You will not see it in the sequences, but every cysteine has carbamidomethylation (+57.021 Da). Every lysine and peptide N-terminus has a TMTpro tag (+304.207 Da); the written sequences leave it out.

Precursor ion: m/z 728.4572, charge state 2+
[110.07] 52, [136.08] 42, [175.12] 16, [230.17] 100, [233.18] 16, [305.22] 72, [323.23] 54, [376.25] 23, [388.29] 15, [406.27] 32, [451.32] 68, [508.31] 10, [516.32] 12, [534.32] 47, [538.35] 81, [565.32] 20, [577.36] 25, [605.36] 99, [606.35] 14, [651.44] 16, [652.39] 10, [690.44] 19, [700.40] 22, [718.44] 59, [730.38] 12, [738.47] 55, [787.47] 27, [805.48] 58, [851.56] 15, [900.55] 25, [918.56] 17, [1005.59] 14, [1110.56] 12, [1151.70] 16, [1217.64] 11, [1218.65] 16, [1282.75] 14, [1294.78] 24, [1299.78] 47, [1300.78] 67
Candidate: TQAISISK
Certainty: 99%
Mods: only the fixed ones; Chemical formula: C52[13C]14H116N12[15N]4O19; Explained intensity: 53%; Cleavages seen: 7 of 7; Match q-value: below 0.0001; Residues the ladder does not order: none
Peak assignments: 305.22 is intact tag, 406.27 is b1, 451.32 is y1, 516.32 is b2-H2O, 534.32 is b2, 538.35 is y2, 577.36 is a3, 605.36 is b3, 651.44 is y3, 718.44 is b4, 738.47 is y4, 787.47 is b5-H2O, 805.48 is b5, 851.56 is y5, 900.55 is b6-H2O, 918.56 is b6, 1005.59 is b7

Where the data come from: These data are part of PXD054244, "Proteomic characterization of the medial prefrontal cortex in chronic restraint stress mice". Organism of origin: Mus musculus. Chronic restraint stress was used to model depression in mice, and proteins of the medial prefrontal cortex were compared between stressed and control mice by TMT-labelled quantitative proteomics. Differential proteins were analysed for functional enrichment, pointing to synaptic function, autophagy and Wnt2b/beta-catenin signalling. Medial prefrontal cortex lysed in SDS buffer with protease inhibitors, reduced with DTT, alkylated with iodoacetamide, acetone precipitated, digested, TMT labelled; LC-MS/MS on Orbitrap Fusion Lumos. Sample details: material: medial prefrontal cortex. The proteins were cleaved with trypsin. The measurements were made on Orbitrap Fusion Lumos.